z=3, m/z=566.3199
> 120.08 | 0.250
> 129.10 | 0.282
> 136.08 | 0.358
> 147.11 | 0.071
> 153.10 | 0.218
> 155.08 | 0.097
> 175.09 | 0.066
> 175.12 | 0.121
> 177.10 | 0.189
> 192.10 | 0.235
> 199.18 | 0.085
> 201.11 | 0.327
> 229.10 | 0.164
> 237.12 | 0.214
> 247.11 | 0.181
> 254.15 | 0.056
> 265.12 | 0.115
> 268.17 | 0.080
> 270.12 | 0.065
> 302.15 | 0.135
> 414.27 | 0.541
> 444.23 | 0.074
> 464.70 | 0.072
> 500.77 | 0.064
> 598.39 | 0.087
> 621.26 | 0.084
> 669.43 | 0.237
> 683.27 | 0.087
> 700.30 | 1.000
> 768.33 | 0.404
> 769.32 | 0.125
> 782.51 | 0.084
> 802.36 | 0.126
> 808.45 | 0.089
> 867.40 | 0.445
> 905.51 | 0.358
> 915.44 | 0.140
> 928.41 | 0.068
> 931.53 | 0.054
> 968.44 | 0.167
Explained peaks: 147.11: y1, 414.27: y4, 598.39: y6, 669.43: y7, 782.51: y8, 802.36: b6, 915.44: b7, 129.10: y1-18, 268.17: internal IPG, 120.08: imm F
Sequence: MKEFHELIAAIPGIK
Chance of being right: 90%
Mods: none; Mass error: -0.2 ppm; Bonds covered: 6 of 14; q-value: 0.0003; Species: Nematostella vectensis

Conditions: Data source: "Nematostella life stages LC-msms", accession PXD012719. Sampled organism(s): Nematostella vectensis. Proteolysis: trypsin. Analysis was carried out on Q Exactive. Peaks come from MaxQuant's processed lists, in which most multiply charged fragments are given as 1+.